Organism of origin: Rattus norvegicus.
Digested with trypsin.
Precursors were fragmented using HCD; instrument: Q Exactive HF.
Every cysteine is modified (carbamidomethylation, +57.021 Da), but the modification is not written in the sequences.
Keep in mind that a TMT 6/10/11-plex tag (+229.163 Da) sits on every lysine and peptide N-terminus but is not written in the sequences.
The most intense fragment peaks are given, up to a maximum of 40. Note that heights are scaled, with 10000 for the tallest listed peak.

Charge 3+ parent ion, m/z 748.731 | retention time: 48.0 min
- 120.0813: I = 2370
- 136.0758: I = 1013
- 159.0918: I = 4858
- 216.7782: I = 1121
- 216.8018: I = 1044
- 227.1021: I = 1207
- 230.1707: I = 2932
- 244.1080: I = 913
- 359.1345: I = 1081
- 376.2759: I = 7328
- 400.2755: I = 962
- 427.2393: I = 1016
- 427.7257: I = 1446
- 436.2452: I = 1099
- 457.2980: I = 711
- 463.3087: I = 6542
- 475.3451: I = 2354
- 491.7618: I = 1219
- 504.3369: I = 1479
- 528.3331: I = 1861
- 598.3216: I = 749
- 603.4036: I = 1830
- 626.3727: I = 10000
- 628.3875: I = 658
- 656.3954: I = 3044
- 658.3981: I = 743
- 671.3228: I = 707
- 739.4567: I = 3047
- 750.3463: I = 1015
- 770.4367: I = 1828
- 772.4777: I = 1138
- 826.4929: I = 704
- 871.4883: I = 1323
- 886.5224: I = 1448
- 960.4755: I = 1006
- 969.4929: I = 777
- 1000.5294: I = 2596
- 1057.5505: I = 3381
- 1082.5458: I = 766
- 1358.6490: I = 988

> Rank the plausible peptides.
AVGAQNTEGWDFLYSK
Match probability: 99%

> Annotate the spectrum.
376.2759 = y1, 463.3087 = y2, 626.3727 = y3, 739.4567 = y4, 886.5224 = y5, 400.2755 = b2, 457.2980 = b3, 528.3331 = b4, 656.3954 = b5, 770.4367 = b6, 871.4883 = b7, 1000.5294 = b8, 1057.5505 = b9, 1358.6490 = b11, 244.1080 = int. GW, 359.1345 = int. GWD, 120.0813 = imm. F, 136.0758 = imm. Y, 159.0918 = imm. W, 230.1707 = cleaved tag

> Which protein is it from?
Endoplasmic reticulum aminopeptidase 1 (Erap1, Q9JJ22), residues 762 to 777.

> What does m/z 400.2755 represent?
It is b2 at m/z 400.2755: the first 2 residues (AV), charge 1+.

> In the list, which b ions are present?
b2, b3, b4, b5, b6, b7, b8, b9 and b11.